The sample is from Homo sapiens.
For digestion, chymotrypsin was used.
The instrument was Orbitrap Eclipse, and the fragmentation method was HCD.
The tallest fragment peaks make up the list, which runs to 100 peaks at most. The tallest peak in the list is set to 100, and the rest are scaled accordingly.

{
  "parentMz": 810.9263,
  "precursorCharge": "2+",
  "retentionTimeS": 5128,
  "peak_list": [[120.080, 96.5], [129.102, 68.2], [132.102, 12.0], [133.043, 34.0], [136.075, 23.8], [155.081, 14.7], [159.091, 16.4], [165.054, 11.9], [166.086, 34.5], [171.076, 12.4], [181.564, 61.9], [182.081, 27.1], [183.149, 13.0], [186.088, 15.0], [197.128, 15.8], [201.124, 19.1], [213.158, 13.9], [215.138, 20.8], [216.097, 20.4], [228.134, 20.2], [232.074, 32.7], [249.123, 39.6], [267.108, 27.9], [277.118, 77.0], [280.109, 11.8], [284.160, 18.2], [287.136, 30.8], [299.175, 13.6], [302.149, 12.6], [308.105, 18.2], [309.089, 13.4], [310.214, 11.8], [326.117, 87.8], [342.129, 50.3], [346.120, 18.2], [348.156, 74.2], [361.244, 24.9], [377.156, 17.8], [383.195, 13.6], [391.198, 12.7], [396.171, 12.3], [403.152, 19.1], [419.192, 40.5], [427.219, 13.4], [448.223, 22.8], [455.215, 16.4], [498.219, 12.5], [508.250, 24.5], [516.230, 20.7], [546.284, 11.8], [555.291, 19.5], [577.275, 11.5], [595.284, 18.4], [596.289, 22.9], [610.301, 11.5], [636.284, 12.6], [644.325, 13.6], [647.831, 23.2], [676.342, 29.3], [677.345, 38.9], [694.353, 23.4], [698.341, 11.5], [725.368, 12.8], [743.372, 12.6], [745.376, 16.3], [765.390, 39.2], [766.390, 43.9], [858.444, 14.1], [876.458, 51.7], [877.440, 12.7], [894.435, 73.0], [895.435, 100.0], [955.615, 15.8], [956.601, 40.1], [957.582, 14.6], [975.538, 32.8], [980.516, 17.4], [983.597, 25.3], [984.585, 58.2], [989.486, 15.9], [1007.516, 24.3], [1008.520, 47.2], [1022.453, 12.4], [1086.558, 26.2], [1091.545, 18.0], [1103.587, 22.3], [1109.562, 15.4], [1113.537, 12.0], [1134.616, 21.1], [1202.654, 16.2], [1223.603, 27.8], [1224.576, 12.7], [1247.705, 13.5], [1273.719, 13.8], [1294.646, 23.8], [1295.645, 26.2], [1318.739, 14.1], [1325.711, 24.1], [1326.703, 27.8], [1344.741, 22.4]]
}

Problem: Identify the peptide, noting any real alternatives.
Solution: FEAAVQVGTEDLKTL - 99%

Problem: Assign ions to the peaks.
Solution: {"120.080": "imm(F)", "132.102": "y1+", "215.138": "y2-H2O+", "249.123": "a2+", "277.118": "b2+", "348.156": "b3+", "361.244": "y3+", "391.198": "a4+", "419.192": "b4+", "745.376": "b7+", "858.444": "y8-H2O+", "876.458": "y8+", "975.538": "y9+", "1086.558": "y10-NH3+", "1103.587": "y10+", "1202.654": "y11+", "1273.719": "y12+", "1344.741": "y13+"}
Further peaks fit a co-eluting peptide: HEQLSVAEITNAC(+57.02)F (2+), giving y1+ 166.086, b2+ 267.108, y2+ 326.117, b4+ 508.250, b5+ 595.284, b6+ 694.353, b7+ 765.390, b8+ 894.435, b9+ 1007.516